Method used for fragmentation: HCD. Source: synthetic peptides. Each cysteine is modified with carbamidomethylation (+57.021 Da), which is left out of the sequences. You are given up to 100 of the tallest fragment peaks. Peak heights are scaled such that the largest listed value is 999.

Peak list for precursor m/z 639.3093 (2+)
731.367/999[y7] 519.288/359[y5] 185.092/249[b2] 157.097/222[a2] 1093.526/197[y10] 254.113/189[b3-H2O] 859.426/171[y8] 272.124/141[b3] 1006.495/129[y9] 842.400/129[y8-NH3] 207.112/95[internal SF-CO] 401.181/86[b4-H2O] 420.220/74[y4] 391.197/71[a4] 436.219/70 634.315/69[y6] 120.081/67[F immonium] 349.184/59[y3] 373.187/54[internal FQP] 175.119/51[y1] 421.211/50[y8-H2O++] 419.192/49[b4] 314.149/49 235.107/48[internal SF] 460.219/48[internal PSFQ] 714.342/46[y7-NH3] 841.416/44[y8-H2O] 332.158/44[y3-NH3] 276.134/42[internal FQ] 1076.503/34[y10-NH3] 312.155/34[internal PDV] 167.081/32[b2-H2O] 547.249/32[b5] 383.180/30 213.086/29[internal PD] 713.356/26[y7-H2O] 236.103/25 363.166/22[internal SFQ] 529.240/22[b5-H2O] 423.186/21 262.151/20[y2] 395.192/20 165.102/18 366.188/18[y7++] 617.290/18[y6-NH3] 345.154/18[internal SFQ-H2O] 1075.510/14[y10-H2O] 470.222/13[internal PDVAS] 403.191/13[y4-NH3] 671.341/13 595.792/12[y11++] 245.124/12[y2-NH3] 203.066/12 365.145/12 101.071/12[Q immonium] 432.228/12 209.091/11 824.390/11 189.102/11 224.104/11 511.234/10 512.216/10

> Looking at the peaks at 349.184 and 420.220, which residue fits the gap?
The separation is 71.036, consistent with alanine (A) at residue mass 71.037.

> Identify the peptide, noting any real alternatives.
SPSFQPDVASSR, probability 0.99

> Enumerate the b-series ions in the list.
b2, b3, b4 and b5.

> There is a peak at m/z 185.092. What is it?
The signal at m/z 185.092 is annotated b2: the first 2 residues (SP), charge 1+.

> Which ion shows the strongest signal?
m/z 731.367 is identified as y7, representing the last 7 residues (PDVASSR), charge 1+.

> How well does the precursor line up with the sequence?
Taking 639.3097 as the calculated m/z, the error equals -0.6 ppm.